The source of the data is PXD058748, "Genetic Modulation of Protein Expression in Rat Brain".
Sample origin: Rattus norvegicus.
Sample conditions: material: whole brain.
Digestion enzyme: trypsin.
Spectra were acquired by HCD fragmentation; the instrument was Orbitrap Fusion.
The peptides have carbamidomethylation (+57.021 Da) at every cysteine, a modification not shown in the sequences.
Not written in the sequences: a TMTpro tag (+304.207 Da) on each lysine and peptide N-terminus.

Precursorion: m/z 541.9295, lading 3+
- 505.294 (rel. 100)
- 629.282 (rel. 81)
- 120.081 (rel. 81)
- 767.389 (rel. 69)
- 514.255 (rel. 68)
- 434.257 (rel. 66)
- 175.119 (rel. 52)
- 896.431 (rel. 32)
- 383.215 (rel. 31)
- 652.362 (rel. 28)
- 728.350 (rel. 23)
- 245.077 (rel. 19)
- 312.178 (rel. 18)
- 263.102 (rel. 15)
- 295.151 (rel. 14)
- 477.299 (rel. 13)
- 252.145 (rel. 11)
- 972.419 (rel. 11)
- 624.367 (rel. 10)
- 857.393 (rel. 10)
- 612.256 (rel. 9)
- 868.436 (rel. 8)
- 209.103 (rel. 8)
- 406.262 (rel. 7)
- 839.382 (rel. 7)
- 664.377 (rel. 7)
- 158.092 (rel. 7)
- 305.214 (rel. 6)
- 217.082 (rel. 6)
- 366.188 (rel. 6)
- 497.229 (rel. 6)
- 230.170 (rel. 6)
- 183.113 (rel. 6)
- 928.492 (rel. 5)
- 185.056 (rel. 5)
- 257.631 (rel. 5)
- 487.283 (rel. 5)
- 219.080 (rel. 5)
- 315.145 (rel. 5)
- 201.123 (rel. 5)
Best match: EAFDEVDMAHR
Confidence: confident
Runners-up: none in contention
Modified residues: only the fixed ones; Theoretical neutral mass: 1622.7683 Da; Error: -1.0 ppm; Bonds covered: 10 of 10; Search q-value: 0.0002; Protein's organism: Rattus norvegicus; Order taken from the database: none
What each peak is: 175.119 is y1 +R | 312.178 is y2 +H | 383.215 is y3 +A | 514.255 is y4 +M | 257.631 is y4++ | 629.282 is y5 +D | 315.145 is y5++ | 728.350 is y6 +V | 857.393 is y7 +E | 972.419 is y8 +D | 434.257 is b1 +E | 505.294 is b2 +A | 652.362 is b3 +F | 767.389 is b4 +D | 896.431 is b5 +E | 158.092 is y1-NH3 | 295.151 is y2-NH3 | 366.188 is y3-NH3 | 497.229 is y4-NH3 | 612.256 is y5-NH3 | 839.382 is y7-H2O | 487.283 is b2-H2O | 406.262 is a1 | 477.299 is a2 | 624.367 is a3 | 868.436 is a5 | 209.103 is int. AH | 217.082 is int. DE-CO | 245.077 is int. DE | 263.102 is int. FD | 120.081 is immonium F | 305.214 is cleaved tag